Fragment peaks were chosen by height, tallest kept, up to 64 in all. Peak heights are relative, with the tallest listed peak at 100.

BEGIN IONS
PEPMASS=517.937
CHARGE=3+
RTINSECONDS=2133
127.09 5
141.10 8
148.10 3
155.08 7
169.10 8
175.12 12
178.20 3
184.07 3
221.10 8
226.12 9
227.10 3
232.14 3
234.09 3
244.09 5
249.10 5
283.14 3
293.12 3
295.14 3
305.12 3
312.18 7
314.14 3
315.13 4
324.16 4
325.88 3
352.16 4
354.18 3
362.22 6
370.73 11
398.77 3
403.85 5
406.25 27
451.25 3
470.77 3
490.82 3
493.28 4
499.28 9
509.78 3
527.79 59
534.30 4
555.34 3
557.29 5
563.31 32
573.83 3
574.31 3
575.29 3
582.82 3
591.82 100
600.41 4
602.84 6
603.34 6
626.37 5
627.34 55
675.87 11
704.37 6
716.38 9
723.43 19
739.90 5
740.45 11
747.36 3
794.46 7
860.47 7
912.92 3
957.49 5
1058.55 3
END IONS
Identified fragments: 591.82: y13(2+) | 527.79: y11(2+) | 627.34: y14(2+) | 563.31: y12(2+) | 406.25: y8(2+) | 723.43: y7-NH3 | 175.12: y1 | 740.45: y7 | 370.73: y7(2+) | 675.87: y15(2+) | 499.28: y10(2+) | 226.12: int(GPA) | 169.10: int(PA) | 141.10: int(PA-CO) | 155.08: int(GP) | 794.46: y8-NH3 | 362.22: y7-NH3(2+) | 704.37: y16(2+) | 127.09: int(GP-CO) | 244.09: int(GGE) | 626.37: y6-NH3 | 315.13: int(AGGE) | 352.16: b5-H2O | 283.14: int(GPAG) | 184.07: b3-H2O | 582.82: y13-H2O(2+) | 470.77: y9(2+) | 555.34: y5-NH3 | 354.18: int(PAGAG) | 232.14: y2
Candidates:
- GSGPAGAGGEAPAALRGR, near certain
PTMs: none
Chemical formula: C63H106N24O22
Theoretical neutral mass: 1550.7914 Da
Matched intensity: 76%
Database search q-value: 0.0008
Protein match: Exosome complex component MTR3 (Exosc6, Q8BTW3)
Position in protein: 78-95
Species: Mus musculus
Order not fixed by the main ion series: G1-S2, P12-R16

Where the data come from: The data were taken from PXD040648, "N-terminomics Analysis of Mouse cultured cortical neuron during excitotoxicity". Sample origin: Mus musculus. Conditions of this sample: strain: C57BL/6; material: primary cortical neurons (embryonic, 7 days in vitro); medium: neurobasal medium with B27; extract: N-terminal peptide enrichment (TAILS); fraction: fraction 1. Protease for the digest: trypsin. Measured on LTQ Orbitrap (HCD).